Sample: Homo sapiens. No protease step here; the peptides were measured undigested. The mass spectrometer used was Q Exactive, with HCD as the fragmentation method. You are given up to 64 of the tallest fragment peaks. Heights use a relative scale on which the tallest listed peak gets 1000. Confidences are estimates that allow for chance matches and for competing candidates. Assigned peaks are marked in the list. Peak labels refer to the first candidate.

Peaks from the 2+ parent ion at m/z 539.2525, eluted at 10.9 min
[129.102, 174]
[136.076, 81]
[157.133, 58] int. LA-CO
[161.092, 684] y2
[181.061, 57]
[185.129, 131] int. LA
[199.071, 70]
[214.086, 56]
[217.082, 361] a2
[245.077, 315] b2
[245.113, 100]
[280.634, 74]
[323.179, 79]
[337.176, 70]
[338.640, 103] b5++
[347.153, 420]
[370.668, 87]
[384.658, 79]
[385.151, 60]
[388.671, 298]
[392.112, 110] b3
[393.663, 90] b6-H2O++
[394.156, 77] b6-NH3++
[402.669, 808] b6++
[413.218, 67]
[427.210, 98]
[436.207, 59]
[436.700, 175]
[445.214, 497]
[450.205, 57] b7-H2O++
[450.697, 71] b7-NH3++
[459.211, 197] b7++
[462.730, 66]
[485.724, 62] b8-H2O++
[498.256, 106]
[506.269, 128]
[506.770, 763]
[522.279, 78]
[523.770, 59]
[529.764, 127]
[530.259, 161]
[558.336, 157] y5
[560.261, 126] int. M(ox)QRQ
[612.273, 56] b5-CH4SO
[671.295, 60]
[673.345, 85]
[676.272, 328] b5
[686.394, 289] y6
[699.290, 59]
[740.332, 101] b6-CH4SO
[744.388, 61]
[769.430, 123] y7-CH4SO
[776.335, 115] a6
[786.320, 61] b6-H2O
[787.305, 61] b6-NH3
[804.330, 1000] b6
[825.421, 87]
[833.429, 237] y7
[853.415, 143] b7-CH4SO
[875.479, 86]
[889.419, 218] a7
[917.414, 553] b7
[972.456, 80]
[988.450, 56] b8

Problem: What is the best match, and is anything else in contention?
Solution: {"DEM(ox)QRQLAA": "confident"}

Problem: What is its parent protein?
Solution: Protein bicaudal D homolog 1 (BICD1, Q96G01), residues 760 to 768 (shared; other genes: 1).

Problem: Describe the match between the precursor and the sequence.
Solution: The error is -1.5 ppm, given a calculated m/z of 539.2533.

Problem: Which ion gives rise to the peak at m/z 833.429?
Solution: The annotation at m/z 833.429 is y7, which stands for the last 7 residues (MQRQLAA), charge 1+.

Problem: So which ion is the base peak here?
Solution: The peak at m/z 804.330 is assigned to b6, which represents the first 6 residues (DEMQRQ), charge 1+.